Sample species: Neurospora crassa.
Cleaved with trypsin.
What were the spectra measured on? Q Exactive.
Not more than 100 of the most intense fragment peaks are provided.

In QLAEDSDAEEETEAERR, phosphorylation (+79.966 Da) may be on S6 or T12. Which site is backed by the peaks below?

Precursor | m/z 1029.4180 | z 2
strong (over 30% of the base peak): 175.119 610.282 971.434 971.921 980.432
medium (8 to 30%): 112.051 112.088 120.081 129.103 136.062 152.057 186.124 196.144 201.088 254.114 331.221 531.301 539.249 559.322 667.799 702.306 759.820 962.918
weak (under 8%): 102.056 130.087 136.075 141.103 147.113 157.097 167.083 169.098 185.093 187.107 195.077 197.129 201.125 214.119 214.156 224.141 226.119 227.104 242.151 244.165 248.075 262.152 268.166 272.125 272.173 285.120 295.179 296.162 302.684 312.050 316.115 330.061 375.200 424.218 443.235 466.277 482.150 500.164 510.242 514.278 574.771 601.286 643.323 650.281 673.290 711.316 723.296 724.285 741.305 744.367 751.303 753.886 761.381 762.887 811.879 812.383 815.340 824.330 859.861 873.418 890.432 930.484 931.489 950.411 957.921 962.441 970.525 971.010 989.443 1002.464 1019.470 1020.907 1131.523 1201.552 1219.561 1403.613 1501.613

Agreement with y10 2+ at 610.282, y11 2+ at 667.799 and y6 at 761.381 is found for S6 but not for T12. The modified residue is S6: QLAEDS[Phospho]DAEEETEAERR.

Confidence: confident
Assigned peaks: y10 2+ = 610.282, y1 = 175.119, prec-H3PO4 2+ = 980.432, y12-H3PO4 2+ = 702.306, y13-H3PO4 2+ = 759.820, y2 = 331.221, y4 = 531.301, b5-H2O = 539.249, y11 2+ = 667.799, imm(R-NH3) = 112.088, y15-H3PO4 2+ = 859.861, a2 = 214.156, b2-H2O = 224.141, y6 = 761.381, imm(E) = 102.056, y10 = 1219.561, y8 2+ = 510.242, y6-NH3 = 744.367, y7 = 890.432, b2 = 242.151, prec-NH3 2+ = 1020.907, b3-H2O = 295.179, b3-NH3 = 296.162, y3-NH3 = 443.235, y8-NH3 = 1002.464, y12 2+ = 751.303, y7-NH3 = 873.418, b4-H2O = 424.218, y10-H2O 2+ = 601.286, y12-H3PO4 = 1403.613, y9 2+ = 574.771, y4-NH3 = 514.278, y5-NH3 = 643.323, y10-H2O = 1201.552, y8 = 1019.470, b7-H3PO4 = 741.305, y14-H3PO4 2+ = 824.330, internal AED = 316.115